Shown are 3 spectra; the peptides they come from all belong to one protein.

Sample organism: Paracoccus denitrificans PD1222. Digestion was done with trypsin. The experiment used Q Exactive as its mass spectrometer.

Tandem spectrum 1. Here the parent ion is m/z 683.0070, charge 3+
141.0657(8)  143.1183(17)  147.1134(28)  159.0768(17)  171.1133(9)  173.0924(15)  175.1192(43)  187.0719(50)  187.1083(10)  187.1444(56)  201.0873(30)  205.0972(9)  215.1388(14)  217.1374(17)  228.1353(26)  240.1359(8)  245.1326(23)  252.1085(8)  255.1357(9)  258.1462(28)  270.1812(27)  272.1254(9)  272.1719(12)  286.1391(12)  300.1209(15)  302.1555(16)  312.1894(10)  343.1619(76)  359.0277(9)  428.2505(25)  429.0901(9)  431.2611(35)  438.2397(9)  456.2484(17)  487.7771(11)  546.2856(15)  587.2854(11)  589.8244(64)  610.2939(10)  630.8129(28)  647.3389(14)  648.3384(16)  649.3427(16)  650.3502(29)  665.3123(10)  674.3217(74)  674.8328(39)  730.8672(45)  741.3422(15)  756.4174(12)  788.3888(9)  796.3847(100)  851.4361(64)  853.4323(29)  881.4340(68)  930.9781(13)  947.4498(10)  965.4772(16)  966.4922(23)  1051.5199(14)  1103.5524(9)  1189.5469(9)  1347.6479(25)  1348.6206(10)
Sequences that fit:
  ADVGIMISASHNPAHDNGIK - 0.99
Explained peaks:
141.0657(8) [?]  143.1183(17) [int(GI-CO)]  147.1134(28) [y1]  159.0768(17) [a2]  171.1133(9) [int(GI)]  173.0924(15) [?]  175.1192(43) [?]  187.0719(50) [b2]  187.1083(10) [?]  187.1444(56) [?]  201.0873(30) [?]  205.0972(9) [?]  215.1388(14) [?]  217.1374(17) [int(IM-CO)]  228.1353(26) [?]  240.1359(8) [?]  245.1326(23) [int(IM)]  252.1085(8) [int(HN)]  255.1357(9) [?]  258.1462(28) [a3]  270.1812(27) [int(VGI)]  272.1254(9) [int(DVG)]  272.1719(12) [?]  286.1391(12) [b3]  300.1209(15) [?]  302.1555(16) [int(GIM)]  312.1894(10) [?]  343.1619(76) [b4]  359.0277(9) [?]  428.2505(25) [a5]  429.0901(9) [?]  431.2611(35) [y4]  438.2397(9) [b5-H2O]  456.2484(17) [b5]  487.7771(11) [?]  546.2856(15) [y5]  587.2854(11) [b6]  589.8244(64) [?]  610.2939(10) [?]  630.8129(28) [y12^2]  647.3389(14) [?]  648.3384(16) [?]  649.3427(16) [?]  650.3502(29) [?]  665.3123(10) [y13-H2O^2]  674.3217(74) [y13^2]  674.8328(39) [?]  730.8672(45) [y14^2]  741.3422(15) [?]  756.4174(12) [?]  788.3888(9) [?]  796.3847(100) [y15^2]  851.4361(64) [y8]  853.4323(29) [?]  881.4340(68) [y17^2]  930.9781(13) [y18^2]  947.4498(10) [?]  965.4772(16) [y9]  966.4922(23) [?]  1051.5199(14) [?]  1103.5524(9) [?]  1189.5469(9) [?]  1347.6479(25) [y13]  1348.6206(10) [?]

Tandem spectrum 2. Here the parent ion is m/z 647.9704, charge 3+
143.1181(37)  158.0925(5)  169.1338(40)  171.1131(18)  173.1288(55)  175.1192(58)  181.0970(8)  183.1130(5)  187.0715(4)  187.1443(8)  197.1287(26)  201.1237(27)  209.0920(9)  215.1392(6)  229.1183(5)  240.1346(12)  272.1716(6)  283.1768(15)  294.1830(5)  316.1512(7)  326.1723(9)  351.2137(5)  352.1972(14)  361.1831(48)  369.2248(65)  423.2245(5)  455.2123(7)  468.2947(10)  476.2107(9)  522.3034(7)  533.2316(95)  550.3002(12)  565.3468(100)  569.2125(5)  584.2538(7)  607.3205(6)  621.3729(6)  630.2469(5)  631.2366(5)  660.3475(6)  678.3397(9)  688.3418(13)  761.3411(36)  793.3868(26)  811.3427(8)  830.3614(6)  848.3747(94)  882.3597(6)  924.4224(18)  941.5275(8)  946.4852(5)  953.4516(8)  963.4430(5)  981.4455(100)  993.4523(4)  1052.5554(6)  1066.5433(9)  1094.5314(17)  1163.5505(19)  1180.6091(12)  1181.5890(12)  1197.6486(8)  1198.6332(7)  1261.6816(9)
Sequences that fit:
  AVLEHGADMGISLDGDADR - 0.99
Explained peaks:
143.1181(37) [a2]  158.0925(5) [y1-NH3]  169.1338(40) [?]  171.1131(18) [b2]  173.1288(55) [int(IS-CO)]  175.1192(58) [y1]  181.0970(8) [y3^2]  183.1130(5) [int(IS-H2O)]  187.0715(4) [int(AD)]  187.1443(8) [?]  197.1287(26) [?]  201.1237(27) [int(IS)]  209.0920(9) [?]  215.1392(6) [?]  229.1183(5) [int(LD)]  240.1346(12) [?]  272.1716(6) [?]  283.1768(15) [?]  294.1830(5) [?]  316.1512(7) [int(SLD)]  326.1723(9) [?]  351.2137(5) [?]  352.1972(14) [?]  361.1831(48) [y3]  369.2248(65) [?]  423.2245(5) [?]  455.2123(7) [?]  468.2947(10) [?]  476.2107(9) [y4]  522.3034(7) [a5]  533.2316(95) [y5]  550.3002(12) [b5]  565.3468(100) [?]  569.2125(5) [?]  584.2538(7) [?]  607.3205(6) [b6]  621.3729(6) [?]  630.2469(5) [y6-H2O]  631.2366(5) [y6-NH3]  660.3475(6) [b7-H2O]  678.3397(9) [?]  688.3418(13) [?]  761.3411(36) [y7]  793.3868(26) [b8]  811.3427(8) [?]  830.3614(6) [y8-H2O]  848.3747(94) [y8]  882.3597(6) [?]  924.4224(18) [b9]  941.5275(8) [?]  946.4852(5) [?]  953.4516(8) [a10]  963.4430(5) [b10-H2O]  981.4455(100) [b10]  993.4523(4) [?]  1052.5554(6) [?]  1066.5433(9) [a11]  1094.5314(17) [b11]  1163.5505(19) [b12-H2O]  1180.6091(12) [?]  1181.5890(12) [?]  1197.6486(8) [?]  1198.6332(7) [?]  1261.6816(9) [?]

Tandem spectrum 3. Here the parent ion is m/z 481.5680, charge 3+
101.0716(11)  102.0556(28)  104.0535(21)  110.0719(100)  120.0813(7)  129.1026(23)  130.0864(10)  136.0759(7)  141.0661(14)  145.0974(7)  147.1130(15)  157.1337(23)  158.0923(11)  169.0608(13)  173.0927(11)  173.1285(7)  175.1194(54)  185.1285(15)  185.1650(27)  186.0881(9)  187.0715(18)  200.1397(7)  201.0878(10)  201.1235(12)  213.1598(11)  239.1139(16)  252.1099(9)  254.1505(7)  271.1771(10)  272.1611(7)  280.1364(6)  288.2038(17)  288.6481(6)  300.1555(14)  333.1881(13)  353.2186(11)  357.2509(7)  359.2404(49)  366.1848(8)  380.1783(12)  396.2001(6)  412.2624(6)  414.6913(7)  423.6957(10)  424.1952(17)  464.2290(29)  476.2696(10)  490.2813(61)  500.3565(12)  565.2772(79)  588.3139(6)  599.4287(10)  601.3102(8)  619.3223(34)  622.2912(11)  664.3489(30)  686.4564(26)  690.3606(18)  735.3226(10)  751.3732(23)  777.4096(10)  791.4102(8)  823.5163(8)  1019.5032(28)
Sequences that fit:
  ANTHPMTAEMALR - 0.99
Explained peaks:
101.0716(11) [?]  102.0556(28) [imm(E)]  104.0535(21) [imm(M)]  110.0719(100) [imm(H)]  120.0813(7) [?]  129.1026(23) [?]  130.0864(10) [?]  136.0759(7) [?]  141.0661(14) [?]  145.0974(7) [int(TA-CO)]  147.1130(15) [?]  157.1337(23) [int(AL-CO)]  158.0923(11) [a2]  169.0608(13) [b2-NH3]  173.0927(11) [int(TA)]  173.1285(7) [?]  175.1194(54) [y1]  185.1285(15) [int(AL)]  185.1650(27) [?]  186.0881(9) [b2]  187.0715(18) [?]  200.1397(7) [?]  201.0878(10) [int(AE)]  201.1235(12) [?]  213.1598(11) [?]  239.1139(16) [int(TH)]  252.1099(9) [?]  254.1505(7) [?]  271.1771(10) [y2-NH3]  272.1611(7) [?]  280.1364(6) [?]  288.2038(17) [y2]  288.6481(6) [?]  300.1555(14) [?]  333.1881(13) [?]  353.2186(11) [?]  357.2509(7) [?]  359.2404(49) [y3]  366.1848(8) [?]  380.1783(12) [?]  396.2001(6) [a4]  412.2624(6) [?]  414.6913(7) [?]  423.6957(10) [?]  424.1952(17) [b4]  464.2290(29) [?]  476.2696(10) [?]  490.2813(61) [y4]  500.3565(12) [?]  565.2772(79) [?]  588.3139(6) [?]  599.4287(10) [?]  601.3102(8) [y5-H2O]  619.3223(34) [y5]  622.2912(11) [?]  664.3489(30) [?]  686.4564(26) [?]  690.3606(18) [y6]  735.3226(10) [b7-H2O]  751.3732(23) [?]  777.4096(10) [?]  791.4102(8) [y7]  823.5163(8) [?]  1019.5032(28) [y9]
Likely interfering peptide: HNLQEHSVVLIR, 3+, precursor 482.27. Ions: 252.1099 [b2]; 500.3565 [y4]; 599.4287 [y5]; 622.2912 [b5]; 686.4564 [y6]; 823.5163 [y7]

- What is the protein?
  Phosphoglucosamine mutase (glmM, A1AZG3).

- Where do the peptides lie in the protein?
  ANTHPMTAEMALR (15-27), ADVGIMISASHNPAHDNGIK (94-113), AVLEHGADMGISLDGDADR (229-247).

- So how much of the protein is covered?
  Coverage 12% (52/447 residues).